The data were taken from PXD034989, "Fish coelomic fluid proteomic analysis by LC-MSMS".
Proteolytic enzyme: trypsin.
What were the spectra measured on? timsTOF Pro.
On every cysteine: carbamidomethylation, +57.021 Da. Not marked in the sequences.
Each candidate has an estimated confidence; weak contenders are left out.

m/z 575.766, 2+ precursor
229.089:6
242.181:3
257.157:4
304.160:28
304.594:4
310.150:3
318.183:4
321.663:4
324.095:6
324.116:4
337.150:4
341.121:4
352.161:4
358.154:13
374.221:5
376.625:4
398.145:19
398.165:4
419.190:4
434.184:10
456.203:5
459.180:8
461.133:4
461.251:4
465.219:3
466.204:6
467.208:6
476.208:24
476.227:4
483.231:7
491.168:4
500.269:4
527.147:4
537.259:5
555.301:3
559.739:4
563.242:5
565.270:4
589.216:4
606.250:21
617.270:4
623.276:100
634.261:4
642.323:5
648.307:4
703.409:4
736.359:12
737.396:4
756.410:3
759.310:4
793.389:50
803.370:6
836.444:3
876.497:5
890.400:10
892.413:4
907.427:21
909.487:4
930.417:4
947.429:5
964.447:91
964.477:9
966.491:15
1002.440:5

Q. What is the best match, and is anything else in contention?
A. WGNGIFGDER
ID confidence: very strong, 99%

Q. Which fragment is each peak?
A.
304.160 → y2+
318.183 → int(GIF)
341.121 → b3-NH3+
358.154 → b3+
398.145 → b4-NH3+
419.190 → y3+
459.180 → y4-NH3+
476.208 → y4+
606.250 → y5-NH3+
623.276 → y5+
736.359 → y6+
793.389 → y7+
890.400 → y8-NH3+
907.427 → y8+
947.429 → y9-NH3+
964.447 → y9+

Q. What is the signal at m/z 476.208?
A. It is y4+ at m/z 476.208: the last 4 residues (GDER), charge 1+.

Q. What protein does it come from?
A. Uncharacterized protein si:ch211-288g17.4 (si:ch211-288g17.4, A0A6P6LUS9, Carassius auratus), residues 182 to 191; the same sequence is also encoded elsewhere (other genes: 7).

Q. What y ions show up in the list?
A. y2, y3, y4, y5, y6, y7, y8 and y9.